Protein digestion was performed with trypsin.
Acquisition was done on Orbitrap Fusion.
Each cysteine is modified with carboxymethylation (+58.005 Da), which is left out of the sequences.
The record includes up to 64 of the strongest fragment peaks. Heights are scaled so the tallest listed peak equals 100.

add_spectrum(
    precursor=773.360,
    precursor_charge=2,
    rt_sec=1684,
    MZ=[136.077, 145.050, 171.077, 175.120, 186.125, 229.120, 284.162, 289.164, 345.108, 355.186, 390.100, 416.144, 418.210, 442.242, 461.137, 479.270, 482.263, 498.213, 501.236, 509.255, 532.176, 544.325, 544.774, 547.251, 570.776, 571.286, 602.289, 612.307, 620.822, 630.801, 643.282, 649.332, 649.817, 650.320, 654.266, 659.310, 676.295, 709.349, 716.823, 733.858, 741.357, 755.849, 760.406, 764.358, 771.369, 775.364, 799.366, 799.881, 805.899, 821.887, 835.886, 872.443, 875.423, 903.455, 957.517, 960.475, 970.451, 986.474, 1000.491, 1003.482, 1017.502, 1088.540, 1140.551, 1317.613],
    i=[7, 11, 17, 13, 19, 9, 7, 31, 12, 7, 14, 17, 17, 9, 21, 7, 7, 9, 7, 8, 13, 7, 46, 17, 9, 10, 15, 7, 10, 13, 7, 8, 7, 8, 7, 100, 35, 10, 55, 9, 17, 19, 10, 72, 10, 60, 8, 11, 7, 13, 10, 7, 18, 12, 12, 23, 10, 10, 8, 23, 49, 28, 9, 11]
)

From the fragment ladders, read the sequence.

Precursor m/z 773.360, charge 2+, neutral mass 1544.705 Da.

y series, reading in from the C-terminus, initial value water plus a proton (19.018):
y1 175.120: +156.102 = R
y2 289.164: +114.044 = N
y3 418.210: +129.046 = E
y4 547.251: +129.041 = E
y5 676.295: +129.044 = E
y6 775.364: +99.069 = V
y7 903.455: +128.091 = K
y8 960.475: +57.020 = G
y9 1017.502: +57.027 = G
y10 1088.540: +71.038 = A
y? 1317.613: +229.073 = maybe D + N; order not shown
Last y -> MH+ (whole peptide): 228.10 = maybe D + L/I, or E + V, or M + P, or N + N; order not shown

b series, N-terminal residue first, counted from a proton (1.007):
b2 229.120: +228.113 = maybe D + L/I, or E + V, or M + P; order not shown
b? 771.369: +542.249 = an unresolved gap

Result: <gap 228.113><gap 229.073>AGGKVEEENR, incomplete where a mass is shown.

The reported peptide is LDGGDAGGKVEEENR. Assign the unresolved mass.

LD weighs 228.111, for the gap of 228.113.
GGD weighs 229.070, for the gap of 229.073.
Total: 1544.707 Da calculated, 1544.705 Da from the precursor.

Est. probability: 0.99
Annotated peaks: {"175.120": "y1", "186.125": "internal GK", "229.120": "b2", "289.164": "y2", "345.108": "internal DGGD", "418.210": "y3", "509.255": "y9 2+", "544.774": "y10 2+", "547.251": "y4", "602.289": "y11 2+", "630.801": "y12 2+", "659.310": "y13 2+", "676.295": "y5", "716.823": "y14 2+", "764.358": "precursor-H2O 2+", "771.369": "b9", "775.364": "y6", "903.455": "y7", "960.475": "y8", "1017.502": "y9", "1088.540": "y10", "1317.613": "y13"}